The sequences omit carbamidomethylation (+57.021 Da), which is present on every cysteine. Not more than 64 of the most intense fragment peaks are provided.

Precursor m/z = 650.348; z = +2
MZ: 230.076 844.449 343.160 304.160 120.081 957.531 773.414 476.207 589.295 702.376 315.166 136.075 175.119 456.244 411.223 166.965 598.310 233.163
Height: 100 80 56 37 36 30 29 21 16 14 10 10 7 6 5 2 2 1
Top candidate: DNLIAALLGDER [99%]
Matched intensity: 88%
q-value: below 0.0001
From protein: DNA mismatch repair protein MutS (mutS, Q88ME7)
Residues: 127-138
Precursor neutral mass: 1298.681 Da
Fragment annotation: 175.119 y1 | 230.076 b2 | 304.160 y2 | 315.166 a3 | 343.160 b3 | 456.244 b4 | 476.207 y4 | 589.295 y5 | 702.376 y6 | 773.414 y7 | 844.449 y8 | 957.531 y9

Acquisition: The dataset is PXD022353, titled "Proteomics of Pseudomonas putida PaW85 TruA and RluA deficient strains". This sample is of Pseudomonas putida KT2440 origin. Recorded for this sample: strain: PaW85 (KT2440 isogenic); material: whole cells; genotype: rluA deletion; medium: M9 glucose + casamino acids; time: mid-log phase. Proteins were proteolysed with trypsin. These spectra were measured on LTQ Orbitrap XL.